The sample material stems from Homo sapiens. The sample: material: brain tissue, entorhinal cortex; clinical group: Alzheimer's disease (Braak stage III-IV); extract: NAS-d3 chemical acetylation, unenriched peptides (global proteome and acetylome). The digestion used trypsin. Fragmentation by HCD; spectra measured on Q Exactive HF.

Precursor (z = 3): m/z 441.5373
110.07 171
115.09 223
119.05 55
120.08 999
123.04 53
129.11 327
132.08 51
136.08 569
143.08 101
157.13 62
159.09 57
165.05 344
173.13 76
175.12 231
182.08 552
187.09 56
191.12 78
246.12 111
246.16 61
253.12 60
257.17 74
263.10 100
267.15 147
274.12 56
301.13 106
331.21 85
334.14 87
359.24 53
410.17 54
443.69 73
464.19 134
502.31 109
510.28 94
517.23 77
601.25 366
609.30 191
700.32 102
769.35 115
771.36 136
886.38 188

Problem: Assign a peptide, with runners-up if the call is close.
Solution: AAFFDAVHC[+57.0215]ER
Confidence in the match: near certain

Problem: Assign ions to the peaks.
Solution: Imm-H 110.07; a2 115.09; Imm-F 120.08; b2 143.08; y1 175.12; internal FD 263.10; y4(2+) 301.13; internal FDA 334.14; internal FFD 410.17; y7(2+) 443.69; y3 464.19; y8(2+) 517.23; y4 601.25; y5 700.32; y6 771.36; y7 886.38